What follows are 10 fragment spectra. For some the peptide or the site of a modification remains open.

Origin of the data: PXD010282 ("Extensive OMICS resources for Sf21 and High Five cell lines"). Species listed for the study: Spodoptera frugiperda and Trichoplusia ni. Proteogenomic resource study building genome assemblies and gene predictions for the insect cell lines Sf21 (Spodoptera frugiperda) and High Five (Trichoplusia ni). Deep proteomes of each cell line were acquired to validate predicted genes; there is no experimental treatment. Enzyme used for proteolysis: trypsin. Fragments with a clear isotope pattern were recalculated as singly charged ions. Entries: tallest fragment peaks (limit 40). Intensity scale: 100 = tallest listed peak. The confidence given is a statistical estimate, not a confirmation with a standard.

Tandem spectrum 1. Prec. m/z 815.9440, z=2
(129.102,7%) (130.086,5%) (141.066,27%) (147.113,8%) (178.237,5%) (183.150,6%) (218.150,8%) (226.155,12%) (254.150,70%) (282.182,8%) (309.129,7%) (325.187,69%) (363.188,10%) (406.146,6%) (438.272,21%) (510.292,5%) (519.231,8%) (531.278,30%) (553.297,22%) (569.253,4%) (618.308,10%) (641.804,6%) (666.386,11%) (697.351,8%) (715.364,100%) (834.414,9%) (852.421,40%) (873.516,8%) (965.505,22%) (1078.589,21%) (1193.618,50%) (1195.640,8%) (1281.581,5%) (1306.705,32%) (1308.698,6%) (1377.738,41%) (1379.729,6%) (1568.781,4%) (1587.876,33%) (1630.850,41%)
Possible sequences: {"(carb)-PLAIDLLHPSPASEK": "75%"}
Fragment ions:
129.102  y1-H2O+
130.086  y1-NH3+
141.066  b1+
147.113  y1+
226.155  a2+
254.150  b2+
325.187  b3+
363.188  y3+
438.272  b4+
531.278  y5+
553.297  b5+
618.308  y6+
666.386  b6+
697.351  y7-H2O+
715.364  y7+
834.414  y8-H2O+
852.421  y8+
965.505  y9+
1078.589  y10+
1193.618  y11+
1306.705  y12+
1377.738  y13+

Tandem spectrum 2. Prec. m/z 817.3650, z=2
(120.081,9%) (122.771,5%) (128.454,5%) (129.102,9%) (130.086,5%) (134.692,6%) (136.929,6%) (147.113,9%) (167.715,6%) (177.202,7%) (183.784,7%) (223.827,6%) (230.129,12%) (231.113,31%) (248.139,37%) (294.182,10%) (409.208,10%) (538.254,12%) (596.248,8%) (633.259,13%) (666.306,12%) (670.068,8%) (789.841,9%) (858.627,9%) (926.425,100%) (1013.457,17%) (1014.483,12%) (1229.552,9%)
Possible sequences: {"QFENTSPYQEDFK as its M+1 isotope": "99%"}
Cleavages seen: 7 of 12 | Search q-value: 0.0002
Fragment ions:
120.081  imm. F
129.102  y1-H2O+
130.086  y1-NH3+
147.113  y1+
248.139  a2+
294.182  y2+
409.208  y3+
538.254  y4+
666.306  y5+
926.425  y7+
1013.457  y8+

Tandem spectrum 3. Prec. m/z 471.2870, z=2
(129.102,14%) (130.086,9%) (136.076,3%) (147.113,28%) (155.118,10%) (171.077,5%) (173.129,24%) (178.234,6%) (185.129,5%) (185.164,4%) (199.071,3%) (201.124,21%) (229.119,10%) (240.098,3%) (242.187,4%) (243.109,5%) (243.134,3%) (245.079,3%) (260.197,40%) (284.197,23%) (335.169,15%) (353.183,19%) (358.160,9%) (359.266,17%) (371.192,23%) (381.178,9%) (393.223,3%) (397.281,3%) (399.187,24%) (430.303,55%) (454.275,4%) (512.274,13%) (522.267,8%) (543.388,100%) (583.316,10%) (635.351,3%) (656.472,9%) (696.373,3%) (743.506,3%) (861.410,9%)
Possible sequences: {"(pyro)-ESSILAVLK": "70%"}
Fragment ions:
129.102  y1-H2O+
130.086  y1-NH3+
147.113  y1+
171.077  a2+
173.129  internal-SI-CO
185.129  internal-LA
199.071  b2+
201.124  internal-SI
242.187  y2-H2O+
260.197  y2+
284.197  internal-LAV
359.266  y3+
371.192  a4+
381.178  b4-H2O+
397.281  internal-ILAV
399.187  b4+
430.303  y4+
512.274  b5+
543.388  y5+
583.316  b6+
656.472  y6+
743.506  y7+

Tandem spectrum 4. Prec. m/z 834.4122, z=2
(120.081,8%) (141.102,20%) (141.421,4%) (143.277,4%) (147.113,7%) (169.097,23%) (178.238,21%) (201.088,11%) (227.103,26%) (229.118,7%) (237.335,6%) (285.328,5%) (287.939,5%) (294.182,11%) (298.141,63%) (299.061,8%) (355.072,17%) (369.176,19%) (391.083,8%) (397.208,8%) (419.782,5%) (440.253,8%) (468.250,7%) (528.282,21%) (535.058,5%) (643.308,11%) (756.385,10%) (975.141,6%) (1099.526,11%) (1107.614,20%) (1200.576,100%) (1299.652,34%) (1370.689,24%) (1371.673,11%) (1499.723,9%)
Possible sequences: {"APEAVTDEVIN(deam)SFFK": "99%"}
Cleavages seen: 10 of 14 | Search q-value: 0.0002
Fragment ions:
120.081  imm. F
141.102  a2+
147.113  y1+
169.097  b2+
201.088  internal-EA
227.103  internal-PE
229.118  internal-EV
294.182  y2+
298.141  b3+
369.176  b4+
397.208  internal-PEAV
440.253  a5+
468.250  b5+
528.282  y4+
643.308  y5+
756.385  y6+
1099.526  y9+
1200.576  y10+
1299.652  y11+
1370.689  y12+
1499.723  y13+

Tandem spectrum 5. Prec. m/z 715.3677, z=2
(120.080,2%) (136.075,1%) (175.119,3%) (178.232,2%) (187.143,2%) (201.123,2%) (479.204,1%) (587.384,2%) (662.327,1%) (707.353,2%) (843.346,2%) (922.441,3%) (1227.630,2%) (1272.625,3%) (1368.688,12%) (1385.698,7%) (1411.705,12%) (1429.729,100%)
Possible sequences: {"TLYDNVDVVTIR with a sodium ion in place of a proton (+21.982 Da) (unlocalised)": "35%"}
Fragment ions:
136.075  imm. Y
175.119  y1+
187.143  a2+
587.384  y5+
843.346  b7+
1429.729  precursor+

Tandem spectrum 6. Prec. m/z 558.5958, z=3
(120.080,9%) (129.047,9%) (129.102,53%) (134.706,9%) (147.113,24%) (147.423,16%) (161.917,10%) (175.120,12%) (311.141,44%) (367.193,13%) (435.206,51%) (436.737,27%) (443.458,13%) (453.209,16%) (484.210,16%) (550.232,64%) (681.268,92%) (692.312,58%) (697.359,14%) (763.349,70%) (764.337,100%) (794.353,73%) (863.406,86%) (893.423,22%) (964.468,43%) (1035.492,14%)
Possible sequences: {"QSSAQHAAVLMN(deam)GC(cam)AK": "99%"}
Cleavages seen: 8 of 15 | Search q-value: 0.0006
Fragment ions:
129.102  y1-H2O+
147.113  y1+
311.141  b6-H2O++
435.206  y4+
484.210  b5-H2O+
550.232  y5+
681.268  y6+
692.312  b7-H2O+
763.349  b8-H2O+
764.337  b15++
794.353  y7+
863.406  b9-NH3+
893.423  y8+
964.468  y9+
1035.492  y10+

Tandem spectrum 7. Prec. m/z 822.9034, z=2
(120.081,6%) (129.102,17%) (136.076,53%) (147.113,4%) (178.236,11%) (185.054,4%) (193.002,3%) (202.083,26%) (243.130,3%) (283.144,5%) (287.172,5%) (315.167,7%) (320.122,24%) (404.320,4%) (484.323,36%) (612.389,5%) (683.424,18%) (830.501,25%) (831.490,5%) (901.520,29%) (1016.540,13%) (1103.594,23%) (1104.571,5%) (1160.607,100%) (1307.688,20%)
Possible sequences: {"SSYFGSN(deam)AFAQPVLR": "99%"}
Cleavages seen: 9 of 14 | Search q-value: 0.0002
Fragment ions:
120.081  imm. F
136.076  imm. Y
320.122  b3-H2O+
484.323  y4+
612.389  y5+
683.424  y6+
830.501  y7+
901.520  y8+
1016.540  y9+
1103.594  y10+
1160.607  y11+
1307.688  y12+

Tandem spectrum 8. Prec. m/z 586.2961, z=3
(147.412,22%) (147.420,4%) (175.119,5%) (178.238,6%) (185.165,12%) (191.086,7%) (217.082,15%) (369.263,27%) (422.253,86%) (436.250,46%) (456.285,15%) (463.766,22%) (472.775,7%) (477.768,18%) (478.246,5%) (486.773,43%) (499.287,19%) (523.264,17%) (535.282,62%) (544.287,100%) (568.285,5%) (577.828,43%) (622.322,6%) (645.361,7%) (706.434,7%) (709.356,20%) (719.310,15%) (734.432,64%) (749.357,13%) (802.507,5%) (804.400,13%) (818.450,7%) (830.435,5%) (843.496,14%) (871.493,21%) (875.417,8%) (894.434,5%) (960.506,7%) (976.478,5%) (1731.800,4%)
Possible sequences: {"TNHGLPELNASSIGM(ox)AK as its M+1 isotope": "90%"}
Cleavages seen: 7 of 16 | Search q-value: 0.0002
Fragment ions:
523.264  b5+
535.282  y5+
622.322  y6+
709.356  y7+
749.357  b7+
830.435  y9-CH4SO+
894.434  y9+
976.478  b9+

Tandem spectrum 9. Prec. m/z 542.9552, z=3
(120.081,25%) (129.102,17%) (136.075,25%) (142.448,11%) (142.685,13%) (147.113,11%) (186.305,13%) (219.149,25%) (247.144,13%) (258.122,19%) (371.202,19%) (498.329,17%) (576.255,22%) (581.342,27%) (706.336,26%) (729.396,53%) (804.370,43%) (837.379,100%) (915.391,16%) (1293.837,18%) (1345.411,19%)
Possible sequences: {"KNQPLLQDIENGEK as its M+1 isotope": "90%"}
Cleavages seen: 5 of 13 | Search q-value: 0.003
Fragment ions:
129.102  y1-H2O+
147.113  y1+
371.202  b3+
576.255  y5+
581.342  b5+
804.370  y7+
915.391  y8-NH3+

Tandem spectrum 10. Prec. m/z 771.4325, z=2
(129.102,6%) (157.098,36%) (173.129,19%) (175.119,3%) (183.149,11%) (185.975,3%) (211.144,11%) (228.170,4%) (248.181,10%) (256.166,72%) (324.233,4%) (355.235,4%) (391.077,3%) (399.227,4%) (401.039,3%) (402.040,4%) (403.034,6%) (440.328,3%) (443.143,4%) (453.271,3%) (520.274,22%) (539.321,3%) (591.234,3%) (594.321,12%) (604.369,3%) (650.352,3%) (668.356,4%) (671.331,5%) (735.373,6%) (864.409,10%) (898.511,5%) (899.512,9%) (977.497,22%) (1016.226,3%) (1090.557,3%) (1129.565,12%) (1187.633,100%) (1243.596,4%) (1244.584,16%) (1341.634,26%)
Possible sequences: {"(carb)-LVVPIIENTPFEK": "90%"}
Cleavages seen: 7 of 12 | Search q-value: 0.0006
Fragment ions:
129.102  a1+
157.098  b1+
183.149  internal-PI-CO
211.144  internal-PI
228.170  a2+
256.166  b2+
355.235  b3+
453.271  internal-PIIE
520.274  y4+
594.321  y10++
735.373  y6+
864.409  y7+
977.497  y8+
1187.633  y10+